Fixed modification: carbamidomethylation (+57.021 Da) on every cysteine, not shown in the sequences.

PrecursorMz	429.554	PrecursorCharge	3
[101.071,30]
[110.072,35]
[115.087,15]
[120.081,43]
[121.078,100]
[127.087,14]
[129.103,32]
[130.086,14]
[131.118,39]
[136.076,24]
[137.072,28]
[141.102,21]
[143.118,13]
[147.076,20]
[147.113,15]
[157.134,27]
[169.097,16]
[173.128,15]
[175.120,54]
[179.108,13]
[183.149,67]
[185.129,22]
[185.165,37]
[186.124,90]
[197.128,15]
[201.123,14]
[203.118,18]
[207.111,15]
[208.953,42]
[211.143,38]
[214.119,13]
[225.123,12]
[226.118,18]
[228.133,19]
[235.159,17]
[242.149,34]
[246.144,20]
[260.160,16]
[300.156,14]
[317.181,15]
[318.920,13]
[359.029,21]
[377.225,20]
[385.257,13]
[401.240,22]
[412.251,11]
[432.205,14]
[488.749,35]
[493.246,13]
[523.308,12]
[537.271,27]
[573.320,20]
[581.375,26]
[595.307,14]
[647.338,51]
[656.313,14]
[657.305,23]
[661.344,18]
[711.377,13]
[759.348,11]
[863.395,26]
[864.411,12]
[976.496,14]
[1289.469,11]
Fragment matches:
175.120: y1 +R
661.344: y5
863.395: y7 +SD
432.205: y7²⁺
976.496: y8 +L
488.749: y8²⁺
537.271: y9²⁺ +P
214.119: b2 +NV
759.348: y6-NH3
186.124: a2
110.072: imm(H)
136.076: imm(Y)
Proposed peptide: NVPLSDHYVSR
Confidence: 0.99
PTMs: none | Intensity explained: 23% | Cleavages seen: 5 of 10 | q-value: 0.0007 | Protein: VWFA domain-containing protein (LOC112285653, A0A2K1K686) | Residues: 654-664 | Measured neutral mass: 1285.640 Da

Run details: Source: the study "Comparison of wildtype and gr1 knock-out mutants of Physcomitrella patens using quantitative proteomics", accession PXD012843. Sample organism: Physcomitrium patens. Conditions of this sample: material: protonema; treatment: high light; time: 1 h; mixed genotypes: wild type background (plastid roGFP2 sensor line) and gr1 knockout. Cleavage enzyme: trypsin. Peptides were fragmented with HCD and the spectra were recorded on Q Exactive.